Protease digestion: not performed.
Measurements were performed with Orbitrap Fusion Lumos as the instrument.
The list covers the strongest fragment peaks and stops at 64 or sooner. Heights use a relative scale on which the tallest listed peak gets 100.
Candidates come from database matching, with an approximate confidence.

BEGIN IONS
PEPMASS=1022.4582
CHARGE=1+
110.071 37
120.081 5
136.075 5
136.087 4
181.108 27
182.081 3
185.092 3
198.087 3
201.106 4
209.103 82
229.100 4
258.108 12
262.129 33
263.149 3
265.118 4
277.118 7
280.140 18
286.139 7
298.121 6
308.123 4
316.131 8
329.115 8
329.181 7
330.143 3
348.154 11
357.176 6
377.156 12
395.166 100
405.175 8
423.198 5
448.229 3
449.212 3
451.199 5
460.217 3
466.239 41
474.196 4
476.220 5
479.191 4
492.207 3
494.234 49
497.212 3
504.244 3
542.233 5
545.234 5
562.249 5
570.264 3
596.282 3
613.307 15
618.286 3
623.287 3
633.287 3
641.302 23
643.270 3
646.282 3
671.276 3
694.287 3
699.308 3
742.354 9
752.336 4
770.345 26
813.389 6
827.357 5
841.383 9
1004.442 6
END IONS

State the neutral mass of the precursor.
The value is 1021.451 Da, the product of (m/z − 1.00728) and 1.

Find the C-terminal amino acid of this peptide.
It is tyrosine (Y).

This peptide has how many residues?
It contains 9 residues.

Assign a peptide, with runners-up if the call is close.
HAADVFEAY [99%]

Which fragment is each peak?
y1 (182.081) | b2 (209.103) | b3 (280.140) | b4 (395.166) | b5 (494.234) | b6 (641.302) | b7 (770.345) | b8 (841.383) | b4-H2O (377.156) | b5-H2O (476.220) | b6-H2O (623.287) | b7-H2O (752.336) | a2 (181.108) | a5 (466.239) | a6 (613.307) | a7 (742.354) | a8 (813.389) | p-H2O (1004.442) | int(AAD) (258.108) | int(FE) (277.118) | int(ADV) (286.139) | int(FEA-H2O) (330.143) | int(FEA) (348.154) | int(AADV) (357.176) | imm. H (110.071) | imm. F (120.081) | imm. Y (136.075)

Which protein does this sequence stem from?
E3 ubiquitin-protein ligase UBR4 (UBR4, Q5T4S7, Homo sapiens), residues 3148 to 3156.